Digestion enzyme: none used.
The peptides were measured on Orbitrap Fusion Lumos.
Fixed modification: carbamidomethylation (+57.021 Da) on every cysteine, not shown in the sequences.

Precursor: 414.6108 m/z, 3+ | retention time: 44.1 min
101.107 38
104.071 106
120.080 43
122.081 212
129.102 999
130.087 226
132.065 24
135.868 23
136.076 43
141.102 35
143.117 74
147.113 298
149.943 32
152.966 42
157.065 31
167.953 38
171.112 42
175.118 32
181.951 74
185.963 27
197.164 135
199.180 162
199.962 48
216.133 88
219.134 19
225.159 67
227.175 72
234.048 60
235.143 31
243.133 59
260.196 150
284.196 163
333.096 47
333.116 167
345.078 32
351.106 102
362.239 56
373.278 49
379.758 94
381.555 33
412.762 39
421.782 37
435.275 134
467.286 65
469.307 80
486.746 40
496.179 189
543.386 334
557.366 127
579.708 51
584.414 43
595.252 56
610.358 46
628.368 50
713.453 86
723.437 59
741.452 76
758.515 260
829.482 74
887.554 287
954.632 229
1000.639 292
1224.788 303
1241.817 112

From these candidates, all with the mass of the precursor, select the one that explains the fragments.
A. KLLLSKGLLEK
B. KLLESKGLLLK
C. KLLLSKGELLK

B, that is, KLLESKGLLLK. Counting the matched b and y ions gives 4 for A, 10 for B and 7 for C.

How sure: 0.99
What each peak is: 101.107 is a(1), 129.102 is y(1)-18, 130.087 is y(1)-17, 147.113 is y(1), 225.159 is b(2)-17, 260.196 is y(2), 284.196 is internal GLL, 373.278 is y(3), 379.758 is y(7)^2+, 435.275 is b(8)^2+, 467.286 is b(4)-17, 543.386 is y(5), 557.366 is y(10)^2+, 758.515 is y(7), 887.554 is y(8), 1000.639 is y(9), 1241.817 is prec